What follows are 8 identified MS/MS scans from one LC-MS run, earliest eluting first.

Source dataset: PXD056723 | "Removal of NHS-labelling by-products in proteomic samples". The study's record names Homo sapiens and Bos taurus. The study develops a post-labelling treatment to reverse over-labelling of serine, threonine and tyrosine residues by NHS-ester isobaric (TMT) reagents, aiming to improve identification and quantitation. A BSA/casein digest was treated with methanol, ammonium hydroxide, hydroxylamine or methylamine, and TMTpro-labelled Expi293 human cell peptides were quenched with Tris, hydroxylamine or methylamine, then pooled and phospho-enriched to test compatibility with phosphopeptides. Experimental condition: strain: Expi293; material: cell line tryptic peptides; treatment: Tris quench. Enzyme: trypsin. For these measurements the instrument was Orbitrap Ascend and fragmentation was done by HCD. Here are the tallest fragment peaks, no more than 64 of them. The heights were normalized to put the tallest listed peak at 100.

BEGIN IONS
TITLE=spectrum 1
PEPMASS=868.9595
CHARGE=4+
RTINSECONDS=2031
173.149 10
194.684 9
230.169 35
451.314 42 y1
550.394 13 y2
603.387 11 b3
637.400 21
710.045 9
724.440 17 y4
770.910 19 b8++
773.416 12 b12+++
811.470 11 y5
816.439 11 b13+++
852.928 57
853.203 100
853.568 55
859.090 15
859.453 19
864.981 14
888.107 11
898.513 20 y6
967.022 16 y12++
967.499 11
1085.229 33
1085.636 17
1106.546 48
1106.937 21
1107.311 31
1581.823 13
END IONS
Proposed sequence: (+304.21)-QAVEM(+15.99)K(+304.21)NDK(+304.21)SEEEQSSSSVK(+304.21)
Match probability: 90%
Molecular formula: C121[13C]28H250N30[15N]8O52S
Protein: Heterogeneous nuclear ribonucleoproteins C1/C2 (HNRNPC, P07910)
Neutral mass: 3471.809 Da
Residues whose order the peaks leave open: Q1-V3, E4-D8, K9-E12

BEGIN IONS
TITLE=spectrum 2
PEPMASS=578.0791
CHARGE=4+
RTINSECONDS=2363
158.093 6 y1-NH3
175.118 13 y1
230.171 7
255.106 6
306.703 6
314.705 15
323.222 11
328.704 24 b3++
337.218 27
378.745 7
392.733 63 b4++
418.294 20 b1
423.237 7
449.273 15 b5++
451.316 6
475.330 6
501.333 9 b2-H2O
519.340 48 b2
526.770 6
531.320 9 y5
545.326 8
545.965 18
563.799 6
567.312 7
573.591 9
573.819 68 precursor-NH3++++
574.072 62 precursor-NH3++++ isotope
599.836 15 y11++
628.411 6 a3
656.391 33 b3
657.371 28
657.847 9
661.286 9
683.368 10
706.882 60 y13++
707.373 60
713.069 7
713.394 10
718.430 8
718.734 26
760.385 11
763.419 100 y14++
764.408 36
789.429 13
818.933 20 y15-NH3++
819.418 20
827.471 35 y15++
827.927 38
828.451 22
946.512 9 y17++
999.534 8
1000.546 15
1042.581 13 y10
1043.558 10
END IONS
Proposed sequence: (+304.21)-ITHQIVDRPGQQTSVIGR
Match probability: 99%
Molecular formula: C93[13C]7H170N30[15N]2O30
Protein: Pescadillo homolog (PES1, O00541)
Neutral mass: 2308.287 Da
Residues whose order the peaks leave open: V6-D7, P9-T13, S14-G17

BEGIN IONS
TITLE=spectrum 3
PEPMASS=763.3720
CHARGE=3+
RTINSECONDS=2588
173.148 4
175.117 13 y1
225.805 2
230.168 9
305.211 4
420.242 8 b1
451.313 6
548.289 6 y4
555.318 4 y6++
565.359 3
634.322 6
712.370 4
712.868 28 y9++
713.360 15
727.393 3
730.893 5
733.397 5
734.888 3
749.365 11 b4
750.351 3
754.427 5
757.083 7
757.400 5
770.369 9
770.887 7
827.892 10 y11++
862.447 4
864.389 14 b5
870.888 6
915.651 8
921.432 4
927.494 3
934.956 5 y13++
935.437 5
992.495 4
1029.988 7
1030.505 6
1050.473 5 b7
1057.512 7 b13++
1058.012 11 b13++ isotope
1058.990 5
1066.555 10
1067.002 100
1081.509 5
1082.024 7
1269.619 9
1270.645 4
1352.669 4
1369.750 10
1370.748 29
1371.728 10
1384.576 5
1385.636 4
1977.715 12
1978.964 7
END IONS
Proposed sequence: (+304.21)-DVDDDGEEK(+304.21)ELMER
Match probability: 99%
Molecular formula: C82[13C]14H156N20[15N]4O37S
Neutral mass: 2287.094 Da
Residues whose order the peaks leave open: V2-D3, G6-E7, K9-E10, L11-E13

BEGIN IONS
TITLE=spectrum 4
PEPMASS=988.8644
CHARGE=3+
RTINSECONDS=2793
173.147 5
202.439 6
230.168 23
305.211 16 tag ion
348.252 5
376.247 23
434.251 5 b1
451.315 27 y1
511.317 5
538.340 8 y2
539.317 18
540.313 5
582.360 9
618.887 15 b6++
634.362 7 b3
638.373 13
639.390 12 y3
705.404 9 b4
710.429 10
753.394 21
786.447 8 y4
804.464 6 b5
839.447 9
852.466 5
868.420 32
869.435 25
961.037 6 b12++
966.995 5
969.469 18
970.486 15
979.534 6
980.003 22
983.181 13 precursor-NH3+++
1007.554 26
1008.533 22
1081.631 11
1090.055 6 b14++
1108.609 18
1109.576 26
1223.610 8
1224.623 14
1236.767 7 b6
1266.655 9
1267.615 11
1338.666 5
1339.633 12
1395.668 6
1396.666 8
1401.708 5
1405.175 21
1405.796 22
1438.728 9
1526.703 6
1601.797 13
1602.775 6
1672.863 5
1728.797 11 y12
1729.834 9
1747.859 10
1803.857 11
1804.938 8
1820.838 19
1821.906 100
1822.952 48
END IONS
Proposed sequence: (+304.21)-ETVAVK(+304.21)PTENNEEEFTSK(+304.21)
Match probability: 90%
Molecular formula: C111[13C]21H213N25[15N]6O44
Protein: Eukaryotic translation initiation factor 5B (EIF5B, O60841)
Neutral mass: 2963.571 Da
Residues whose order the peaks leave open: T2-V3, P7-E12

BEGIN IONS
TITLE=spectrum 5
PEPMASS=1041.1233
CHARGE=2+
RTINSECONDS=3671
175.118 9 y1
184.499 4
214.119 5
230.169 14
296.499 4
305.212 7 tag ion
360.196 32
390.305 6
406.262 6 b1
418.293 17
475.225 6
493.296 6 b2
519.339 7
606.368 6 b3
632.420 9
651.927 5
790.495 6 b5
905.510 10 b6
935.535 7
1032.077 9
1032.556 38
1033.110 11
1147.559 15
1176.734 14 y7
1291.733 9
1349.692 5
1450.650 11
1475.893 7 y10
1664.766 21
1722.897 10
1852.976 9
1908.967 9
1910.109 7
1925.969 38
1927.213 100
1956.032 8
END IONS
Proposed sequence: (+304.21)-TSIAIDTIINQK(+304.21)R
Match probability: 90%
Molecular formula: C79[13C]14H163N21[15N]4O27
Neutral mass: 2080.232 Da
Residues whose order the peaks leave open: A4-I5, T7-K12

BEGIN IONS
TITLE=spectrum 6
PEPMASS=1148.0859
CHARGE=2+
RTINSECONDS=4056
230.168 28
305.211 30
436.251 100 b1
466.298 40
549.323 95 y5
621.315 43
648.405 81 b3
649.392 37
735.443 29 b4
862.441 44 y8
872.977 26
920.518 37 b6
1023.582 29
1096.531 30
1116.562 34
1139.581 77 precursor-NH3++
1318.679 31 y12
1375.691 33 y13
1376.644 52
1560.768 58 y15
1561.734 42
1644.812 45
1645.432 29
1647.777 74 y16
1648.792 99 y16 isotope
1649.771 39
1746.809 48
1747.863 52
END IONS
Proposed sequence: (+304.21)-MLVSGQGPVMENAQGLGFR
Match probability: 90%
Molecular formula: C93[13C]7H164N26[15N]2O29S2
Protein: Haloacid dehalogenase-like hydrolase domain-containing 5 (HDHD5, Q9BXW7)
Neutral mass: 2294.157 Da
Residues whose order the peaks leave open: L2-V3, G5-Q6, P8-E11, N12-Q14, G15-R19

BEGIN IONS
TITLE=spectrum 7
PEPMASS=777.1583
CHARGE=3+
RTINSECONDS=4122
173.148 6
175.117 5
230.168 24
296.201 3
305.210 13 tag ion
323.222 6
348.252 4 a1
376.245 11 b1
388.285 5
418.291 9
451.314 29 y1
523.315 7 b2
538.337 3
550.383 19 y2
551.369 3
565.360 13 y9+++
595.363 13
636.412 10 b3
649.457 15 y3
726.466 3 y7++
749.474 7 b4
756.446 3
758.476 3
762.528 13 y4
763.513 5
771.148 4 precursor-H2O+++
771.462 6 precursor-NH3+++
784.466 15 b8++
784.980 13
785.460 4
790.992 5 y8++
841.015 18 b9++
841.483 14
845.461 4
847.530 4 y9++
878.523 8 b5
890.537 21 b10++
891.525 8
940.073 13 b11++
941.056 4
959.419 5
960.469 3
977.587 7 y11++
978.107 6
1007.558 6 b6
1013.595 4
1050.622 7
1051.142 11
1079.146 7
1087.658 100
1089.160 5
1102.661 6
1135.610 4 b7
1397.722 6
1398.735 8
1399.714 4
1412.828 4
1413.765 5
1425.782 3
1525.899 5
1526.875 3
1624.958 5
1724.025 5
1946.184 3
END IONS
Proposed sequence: (+304.21)-AFLIEEQK(+304.21)IVVK(+304.21)
Match probability: 99%
Molecular formula: C91[13C]21H188N18[15N]6O27
Protein: Large ribosomal subunit protein eL34 (RPL34, P49207)
Neutral mass: 2328.453 Da
Residues whose order the peaks leave open: none

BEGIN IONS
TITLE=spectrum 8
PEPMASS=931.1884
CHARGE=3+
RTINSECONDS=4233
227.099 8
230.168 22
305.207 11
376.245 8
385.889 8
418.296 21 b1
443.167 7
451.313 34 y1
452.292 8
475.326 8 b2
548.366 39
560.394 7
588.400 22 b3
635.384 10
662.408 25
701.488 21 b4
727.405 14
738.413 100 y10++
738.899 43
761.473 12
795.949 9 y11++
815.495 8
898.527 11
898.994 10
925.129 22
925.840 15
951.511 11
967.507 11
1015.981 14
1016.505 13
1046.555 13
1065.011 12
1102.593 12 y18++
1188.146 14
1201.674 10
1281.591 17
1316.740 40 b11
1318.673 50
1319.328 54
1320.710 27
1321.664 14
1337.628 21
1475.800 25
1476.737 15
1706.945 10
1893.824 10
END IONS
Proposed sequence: (+304.21)-IGIIGGTGLDDPEILEGRTEK(+304.21)
Match probability: 90%
Molecular formula: C110[13C]14H209N27[15N]4O40
Neutral mass: 2790.543 Da
Residues whose order the peaks leave open: G5-D10, P12-E20